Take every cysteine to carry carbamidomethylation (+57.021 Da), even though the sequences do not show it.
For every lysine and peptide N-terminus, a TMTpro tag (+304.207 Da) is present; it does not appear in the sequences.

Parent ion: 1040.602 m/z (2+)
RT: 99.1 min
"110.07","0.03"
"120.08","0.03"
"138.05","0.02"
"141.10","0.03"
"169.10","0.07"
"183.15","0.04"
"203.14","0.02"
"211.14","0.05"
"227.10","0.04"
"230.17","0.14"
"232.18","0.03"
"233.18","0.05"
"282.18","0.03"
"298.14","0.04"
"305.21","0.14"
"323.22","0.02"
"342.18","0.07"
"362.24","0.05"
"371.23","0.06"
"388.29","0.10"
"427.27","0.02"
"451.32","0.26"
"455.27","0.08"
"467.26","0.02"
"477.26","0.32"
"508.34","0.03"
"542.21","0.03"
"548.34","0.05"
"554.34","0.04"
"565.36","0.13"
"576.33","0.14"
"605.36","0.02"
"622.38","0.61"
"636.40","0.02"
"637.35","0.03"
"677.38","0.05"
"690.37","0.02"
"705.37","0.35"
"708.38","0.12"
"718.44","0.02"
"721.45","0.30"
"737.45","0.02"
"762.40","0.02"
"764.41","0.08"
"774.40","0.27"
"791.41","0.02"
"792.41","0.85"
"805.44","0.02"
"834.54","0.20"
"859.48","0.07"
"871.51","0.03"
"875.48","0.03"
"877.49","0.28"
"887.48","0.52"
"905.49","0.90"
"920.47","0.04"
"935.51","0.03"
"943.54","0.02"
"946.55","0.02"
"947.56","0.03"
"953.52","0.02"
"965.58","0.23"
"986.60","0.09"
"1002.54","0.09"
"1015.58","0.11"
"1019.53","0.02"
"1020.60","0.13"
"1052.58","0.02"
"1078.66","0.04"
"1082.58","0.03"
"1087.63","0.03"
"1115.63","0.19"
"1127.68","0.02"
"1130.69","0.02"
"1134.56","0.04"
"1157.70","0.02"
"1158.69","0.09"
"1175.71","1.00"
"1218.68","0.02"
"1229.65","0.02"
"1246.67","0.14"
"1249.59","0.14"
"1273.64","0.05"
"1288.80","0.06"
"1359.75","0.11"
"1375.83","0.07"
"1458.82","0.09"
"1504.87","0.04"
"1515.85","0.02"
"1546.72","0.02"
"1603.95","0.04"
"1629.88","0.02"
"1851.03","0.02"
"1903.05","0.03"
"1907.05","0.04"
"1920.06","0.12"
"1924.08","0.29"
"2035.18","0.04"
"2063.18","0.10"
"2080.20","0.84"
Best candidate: GDVESIPIMLVGNK [very strong]
Modified residues: only the fixed ones
Matched intensity: 77%
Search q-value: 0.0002
Order taken from the database: none
Matched peaks: 451.32 (y1+), 565.36 (y2+), 622.38 (y3+), 721.45 (y4+), 834.54 (y5+), 965.58 (y6+), 1078.66 (y7+), 1175.71 (y8+), 1288.80 (y9+), 1375.83 (y10+), 1504.87 (y11+), 1603.95 (y12+), 362.24 (b1+), 477.26 (b2+), 576.33 (b3+), 705.37 (b4+), 792.41 (b5+), 905.49 (b6+), 1002.54 (b7+), 1115.63 (b8+), 1246.67 (b9+), 1359.75 (b10+), 1458.82 (b11+), 1515.85 (b12+), 1629.88 (b13+), 605.36 (y3-NH3+), 1158.69 (y8-NH3+), 774.40 (b5-H2O+), 887.48 (b6-H2O+), 548.34 (a3+), 677.38 (a4+), 764.41 (a5+), 877.49 (a6+), 1087.63 (a8+), 1218.68 (a9+), 2080.20 (prec+), 183.15 (int(IP-CO)), 211.14 (int(IP)), 342.18 (int(PIM)), 455.27 (int(IPIM)), 554.34 (int(PIMLV)), 305.21 (whole tag)

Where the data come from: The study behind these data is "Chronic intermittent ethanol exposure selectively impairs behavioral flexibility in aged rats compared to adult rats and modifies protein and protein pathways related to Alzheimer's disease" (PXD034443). The sample analysed here came from Rattus norvegicus. Sample conditions: material: hippocampus; time: young adult (8 weeks old at start); tmt mix: ethanol gavage and water gavage rats; fraction: 8. Digestion of the proteins employed trypsin. Mass spectrometer: Q Exactive HF.